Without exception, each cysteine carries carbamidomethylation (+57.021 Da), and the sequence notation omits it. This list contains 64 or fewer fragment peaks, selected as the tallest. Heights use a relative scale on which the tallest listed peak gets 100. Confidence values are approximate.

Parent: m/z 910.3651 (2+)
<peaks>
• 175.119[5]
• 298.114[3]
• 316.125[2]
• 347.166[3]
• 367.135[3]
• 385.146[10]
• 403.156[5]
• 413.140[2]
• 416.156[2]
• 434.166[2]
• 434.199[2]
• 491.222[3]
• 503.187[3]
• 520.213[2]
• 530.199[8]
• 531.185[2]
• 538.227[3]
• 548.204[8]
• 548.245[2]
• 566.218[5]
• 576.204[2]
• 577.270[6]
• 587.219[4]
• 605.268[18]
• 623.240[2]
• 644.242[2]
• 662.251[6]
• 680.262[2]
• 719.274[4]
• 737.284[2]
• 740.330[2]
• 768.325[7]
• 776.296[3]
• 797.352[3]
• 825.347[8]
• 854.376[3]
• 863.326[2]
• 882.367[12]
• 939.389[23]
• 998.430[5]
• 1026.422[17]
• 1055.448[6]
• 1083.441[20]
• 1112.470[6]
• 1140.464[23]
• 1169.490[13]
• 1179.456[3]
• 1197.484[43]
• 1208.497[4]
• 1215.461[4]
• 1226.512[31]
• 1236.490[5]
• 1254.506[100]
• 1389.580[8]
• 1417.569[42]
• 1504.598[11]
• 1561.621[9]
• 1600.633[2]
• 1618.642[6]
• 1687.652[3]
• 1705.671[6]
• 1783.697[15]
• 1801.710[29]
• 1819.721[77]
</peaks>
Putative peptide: GGSGGSYGGGGSGGGYGGGSGS(+27.99)R
Match probability: 80%
Could also be: GGSGGSYGGGGSGGGYGGGS(+27.99)GSR (confidence 5%)
The fragments leave the site open.
Protein match: Keratin, type I cytoskeletal 9 (KRT9, P35527) | Observed mass: 1818.716 Da
Matched peaks for the first candidate: 175.119 -> y1; 298.114 -> b5-H2O; 316.125 -> b5; 347.166 -> y3; 385.146 -> b6-H2O; 403.156 -> b6; 434.199 -> y4; 491.222 -> y5; 538.227 -> a7; 548.204 -> b7-H2O; 548.245 -> y6; 566.218 -> b7; 605.268 -> y7; 623.240 -> b8; 662.251 -> b9-H2O; 680.262 -> b9; 719.274 -> b10-H2O; 737.284 -> b10; 768.325 -> y8; 776.296 -> b11-H2O; 825.347 -> y9; 863.326 -> b12-H2O; 882.367 -> y10; 939.389 -> y11; 1026.422 -> y12; 1083.441 -> y13; 1140.464 -> y14; 1197.484 -> y15; 1215.461 -> b16; 1236.490 -> y16-H2O; 1254.506 -> y16; 1417.569 -> y17; 1504.598 -> y18; 1561.621 -> y19; 1600.633 -> y20-H2O; 1618.642 -> y20; 1687.652 -> y21-H2O; 1705.671 -> y21; 1819.721 -> parent

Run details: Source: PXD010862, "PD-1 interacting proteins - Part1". Species: Mus musculus. Sample conditions: material: CD4+ effector T cells; extract: Strep-Tactin affinity purification of PD-1 complexes. Digestion protease: trypsin. Mass spectrometer used: Orbitrap Fusion Lumos. Peaks come from MaxQuant's processed lists, in which most multiply charged fragments are given as 1+.